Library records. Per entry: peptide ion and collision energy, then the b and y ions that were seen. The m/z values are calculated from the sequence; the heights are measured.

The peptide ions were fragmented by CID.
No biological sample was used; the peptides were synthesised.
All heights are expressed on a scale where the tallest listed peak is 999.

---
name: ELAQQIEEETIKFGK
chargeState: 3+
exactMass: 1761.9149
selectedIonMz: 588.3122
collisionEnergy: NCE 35
moz: [176.105, 204.134, 240.152, 243.134, 314.171, 347.218, 351.203, 411.740, 442.230, 476.261, 479.298, 540.782, 570.288, 592.382, 597.324, 661.354, 683.372, 693.429, 706.867, 725.383, 760.901, 780.401, 808.912, 812.415, 817.443, 822.472, 941.457, 951.515, 1070.500, 1080.557, 1193.641]
I: [1, 3, 15, 19, 9, 17, 24, 23, 9, 76, 13, 281, 72, 3, 412, 999, 10, 10, 5, 200, 345, 6, 13, 4, 15, 7, 2, 4, 1, 1, 1]
annotation: ["y3++", "y2", "y4++", "b2", "b3", "y6++", "y3", "y7++", "b4", "y8++", "y4", "y9++", "b5", "y5", "y10++", "y11++", "b6", "y6", "b12++", "y12++", "y13++", "b13++", "b14++", "b7", "y14++", "y7", "b8", "y8", "b9", "y9", "y10"]

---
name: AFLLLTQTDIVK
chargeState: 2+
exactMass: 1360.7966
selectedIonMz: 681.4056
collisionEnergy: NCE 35
moz: [219.113, 246.181, 332.197, 359.265, 402.727, 445.281, 459.269, 474.292, 515.811, 558.365, 572.353, 575.340, 645.887, 659.413, 703.398, 787.471, 804.446, 888.519, 917.530, 1003.546, 1030.614, 1116.630, 1143.698, 1215.698]
I: [72, 81, 274, 57, 3, 361, 2, 315, 11, 579, 256, 260, 15, 228, 297, 175, 999, 212, 645, 69, 297, 194, 74, 321]
annotation: ["b2", "y2", "b3", "y3", "y7++", "b4", "y8++", "y4", "y9++", "b5", "y10++", "y5", "y11++", "b6", "y6", "b7", "y7", "b8", "y8", "b9", "y9", "b10", "y10", "b11"]

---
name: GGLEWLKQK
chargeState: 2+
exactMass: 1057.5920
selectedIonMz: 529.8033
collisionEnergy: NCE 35
moz: [228.134, 275.171, 351.719, 357.177, 403.266, 416.240, 456.751, 472.782, 501.293, 516.350, 543.256, 656.340, 702.430, 784.435, 831.472, 912.494, 944.556]
I: [148, 186, 29, 167, 370, 197, 21, 418, 190, 480, 185, 415, 999, 98, 387, 400, 13]
annotation: ["b3", "y2", "y5++", "b4", "y3", "y6++", "b8++", "y7++", "y8++", "y4", "b5", "b6", "y5", "b7", "y6", "b8", "y7"]

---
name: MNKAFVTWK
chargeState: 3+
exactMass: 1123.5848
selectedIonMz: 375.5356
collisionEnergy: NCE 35
moz: [147.113, 217.624, 223.115, 246.091, 267.158, 296.649, 333.192, 340.692, 346.183, 374.186, 396.707, 434.240, 440.258, 445.223, 489.747, 497.279, 533.308, 592.291, 680.377, 691.360, 751.414, 792.407, 879.509]
I: [14, 35, 10, 31, 87, 81, 61, 45, 112, 1, 6, 409, 176, 43, 62, 999, 194, 78, 31, 16, 49, 7, 1]
annotation: ["y1", "y3++", "b4++", "b2", "y4++", "b5++", "y2", "y5++", "b6++", "b3", "b7++", "y3", "y7++", "b4", "b8++", "y8++", "y4", "b5", "y5", "b6", "y6", "b7", "y7"]

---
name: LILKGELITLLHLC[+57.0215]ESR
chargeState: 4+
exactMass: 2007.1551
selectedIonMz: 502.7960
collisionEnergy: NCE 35
moz: [175.119, 196.100, 227.175, 262.151, 263.192, 276.116, 327.713, 332.658, 340.259, 343.183, 376.866, 384.255, 391.194, 401.187, 414.561, 440.797, 452.255, 457.729, 468.354, 491.321, 495.269, 514.271, 514.277, 525.376, 539.997, 547.863, 551.224, 556.975, 564.795, 583.011, 594.670, 621.337, 632.364, 654.419, 664.308, 672.934, 677.879, 729.476, 742.401, 767.503, 770.911, 801.367, 809.492, 880.587, 891.501, 914.451, 917.529, 981.634]
I: [14, 1, 77, 17, 6, 16, 6, 6, 17, 7, 46, 35, 7, 23, 78, 53, 23, 67, 58, 94, 20, 69, 69, 9, 4, 7, 21, 19, 496, 31, 999, 94, 157, 28, 22, 12, 8, 6, 4, 131, 40, 6, 5, 16, 7, 1, 1, 3]
annotation: ["y1", "y3++", "b2", "y2", "b5++", "y4++", "b6++", "y5++", "b3", "y8+++", "y9+++", "b7++", "y3", "y6++", "y10+++", "b8++", "y11+++", "y7++", "b4", "b9++", "y12+++", "y8++", "y13+++", "b5", "b14+++", "b10++", "y4", "y14+++", "y9++", "b15+++", "y15+++", "y10++", "y16+++", "b6", "y5", "b12++", "y11++", "b13++", "y12++", "b7", "y13++", "y6", "b14++", "b8", "y15++", "y7", "b16++", "b9"]